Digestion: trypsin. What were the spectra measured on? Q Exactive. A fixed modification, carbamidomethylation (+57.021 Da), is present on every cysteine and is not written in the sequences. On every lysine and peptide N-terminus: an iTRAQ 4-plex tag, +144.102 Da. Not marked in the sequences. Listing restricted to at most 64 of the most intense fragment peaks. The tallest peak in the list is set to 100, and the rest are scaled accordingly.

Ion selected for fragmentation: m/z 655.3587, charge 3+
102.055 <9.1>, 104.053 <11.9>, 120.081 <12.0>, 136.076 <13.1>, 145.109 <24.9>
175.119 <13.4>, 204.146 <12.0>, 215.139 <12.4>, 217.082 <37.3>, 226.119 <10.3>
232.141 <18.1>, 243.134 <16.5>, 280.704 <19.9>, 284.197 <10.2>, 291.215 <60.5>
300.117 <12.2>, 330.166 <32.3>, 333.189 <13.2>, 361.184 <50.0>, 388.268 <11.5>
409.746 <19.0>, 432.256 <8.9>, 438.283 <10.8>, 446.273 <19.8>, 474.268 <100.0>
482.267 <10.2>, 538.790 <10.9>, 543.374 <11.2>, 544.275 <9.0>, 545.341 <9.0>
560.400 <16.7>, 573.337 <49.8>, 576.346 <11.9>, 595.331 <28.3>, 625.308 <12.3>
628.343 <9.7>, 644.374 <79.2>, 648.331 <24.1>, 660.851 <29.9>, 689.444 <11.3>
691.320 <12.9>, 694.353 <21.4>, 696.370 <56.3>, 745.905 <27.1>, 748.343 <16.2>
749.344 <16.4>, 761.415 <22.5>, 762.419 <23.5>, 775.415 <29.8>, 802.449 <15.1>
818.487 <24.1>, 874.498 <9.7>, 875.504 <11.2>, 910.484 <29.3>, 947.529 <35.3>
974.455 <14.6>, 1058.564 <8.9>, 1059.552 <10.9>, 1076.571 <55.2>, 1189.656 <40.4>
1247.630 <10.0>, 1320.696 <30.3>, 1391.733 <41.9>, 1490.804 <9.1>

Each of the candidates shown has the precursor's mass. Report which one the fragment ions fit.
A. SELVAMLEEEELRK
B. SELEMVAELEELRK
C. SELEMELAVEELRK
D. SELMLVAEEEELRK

Best fit: A
Matched ions (b and y): 24 for A, 12 for B, 12 for C and 15 for D.

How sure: 99%
Fragment matches: 474.27: b3, 644.37: b5, 291.22: y1, 696.37: y10++, 1076.57: y7, 361.18: b2, 573.34: b4, 1391.73: y10, 1189.66: y8, 947.53: y6, 1320.70: y9, 660.85: y9++, 775.42: b6, 595.33: y8++, 745.91: y11++, 145.11: whole tag, 818.49: y5, 280.70: y3++, 446.27: a3, 409.75: y5++, 232.14: b1, 560.40: y3, 243.13: int(EL), 802.45: y12++, 333.19: a2, 215.14: int(EL-CO), 204.15: a1, 104.05: imm(M), 689.44: y4, 543.37: y3-NH3, 538.79: y7++, 1059.55: y7-NH3, 284.20: int(LVA), 1490.80: y11, 102.06: imm(E), 545.34: a4, 1058.56: y7-H2O